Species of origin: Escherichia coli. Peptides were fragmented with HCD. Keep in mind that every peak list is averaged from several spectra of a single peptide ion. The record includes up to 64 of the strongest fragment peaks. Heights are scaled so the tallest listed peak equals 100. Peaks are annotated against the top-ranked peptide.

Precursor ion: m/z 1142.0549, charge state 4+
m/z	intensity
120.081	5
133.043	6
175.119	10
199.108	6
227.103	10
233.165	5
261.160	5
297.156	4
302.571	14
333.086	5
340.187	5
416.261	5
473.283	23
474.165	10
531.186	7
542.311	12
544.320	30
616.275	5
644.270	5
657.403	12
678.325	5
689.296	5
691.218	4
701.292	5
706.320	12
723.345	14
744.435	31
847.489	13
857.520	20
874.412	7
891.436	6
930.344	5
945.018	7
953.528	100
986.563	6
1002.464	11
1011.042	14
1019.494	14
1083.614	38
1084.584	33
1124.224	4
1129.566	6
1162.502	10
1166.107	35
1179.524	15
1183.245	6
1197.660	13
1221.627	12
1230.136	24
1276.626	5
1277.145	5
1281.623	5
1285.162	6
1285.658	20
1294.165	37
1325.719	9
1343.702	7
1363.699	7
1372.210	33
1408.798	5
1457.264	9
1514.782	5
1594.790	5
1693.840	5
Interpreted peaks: 175.12 is y1 +R, 416.26 is y4 +GAI, 473.28 is y5 +G, 544.32 is y6 +A, 657.40 is y7 +L, 744.44 is y8 +S, 857.52 is y9 +L, 986.56 is y10 +E, 1083.61 is y11 +P, 542.31 is y11++, 1197.66 is y12 +N, 1325.72 is y13 +Q, 847.49 is y16++ +RVI, 953.53 is y18++ +PD, 1011.04 is y19++ +D, 1084.58 is y20++ +F, 1166.11 is y21++ +Y, 1230.14 is y22++ +Q, 1294.17 is y23++ +Q, 1343.70 is y24++ +V, 1372.21 is y25++ +G, 1457.26 is y27++ +GL, 1514.78 is y28++ +D, 1594.79 is y29++ +C(cam), 1693.84 is y31++ +PT, 1129.57 is y31+++, 1281.62 is y36+++, 261.16 is b2 +LF, 723.35 is b6, 891.44 is b8 +PA, 1019.49 is b10 +GA, 1179.52 is b11 +C(cam), 945.02 is y18-NH3++, 1221.63 is y22-NH3++, 1285.16 is y23-H2O++, 1285.66 is y23-NH3++, 1363.70 is y25-NH3++, 706.32 is b6-NH3, 874.41 is b8-NH3, 1002.46 is b10-NH3, 1162.50 is b11-NH3, 233.17 is a2, 199.11 is int. PT, 227.10 is int. PE, 297.16 is int. PAGA, 333.09 is int. C(cam)DG, 340.19 is int. PEL, 474.17 is int. PTC(cam)D, 531.19 is int. PTC(cam)DG, 644.27 is int. PTC(cam)DGL, 120.08 is imm F, 133.04 is imm C(cam)
Match: LFSFNNPAGAC(cam)PTC(cam)DGLGVQQYFDPDRVIQNPELSLAGGAIR
Confidence: 99%
Molecular formula: C200H306N56O63S2; Calculated monoisotopic mass: 4564.1904 Da; Intensity explained: 92%; Cleavages seen: 28 of 41; Source protein: UvrABC system protein A (uvrA, P0A698); Residues: 267-308; Organism: Escherichia coli